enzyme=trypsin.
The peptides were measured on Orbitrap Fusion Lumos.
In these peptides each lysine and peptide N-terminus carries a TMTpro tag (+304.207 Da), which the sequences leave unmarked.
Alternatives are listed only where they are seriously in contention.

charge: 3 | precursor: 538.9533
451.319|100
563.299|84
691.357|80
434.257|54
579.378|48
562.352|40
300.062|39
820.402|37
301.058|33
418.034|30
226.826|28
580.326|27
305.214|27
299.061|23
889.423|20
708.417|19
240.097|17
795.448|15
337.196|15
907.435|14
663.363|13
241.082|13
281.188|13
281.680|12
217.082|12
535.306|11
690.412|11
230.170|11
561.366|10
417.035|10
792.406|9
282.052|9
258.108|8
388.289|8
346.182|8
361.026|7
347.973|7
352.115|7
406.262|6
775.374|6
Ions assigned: y1 +K = 451.319, y2 +Q = 579.378, y3 +E = 708.417, y4 +S = 795.448, b1 +E = 434.257, b2 +E = 563.299, b3 +Q = 691.357, b4 +E = 820.402, b5 +S = 907.435, y2-H2O = 561.366, y2-NH3 = 562.352, y2-NH3++ = 281.680, y3-H2O = 690.412, b5-H2O = 889.423, a1 = 406.262, a2 = 535.306, a3 = 663.363, a4 = 792.406, ES internal = 217.082, EQ-H2O internal = 240.097, EQ internal = 258.108, cleaved tag = 305.214
Candidate sequences:
1) EEQESEQK - confident, 99%
Mods: only the fixed ones; Molecular formula: C55[13C]14H113N13[15N]4O26; Calculated monoisotopic mass: 1613.8394 Da; Intensity explained: 69%; Cleavages seen: 7 of 7; Measured neutral mass: 1613.838 Da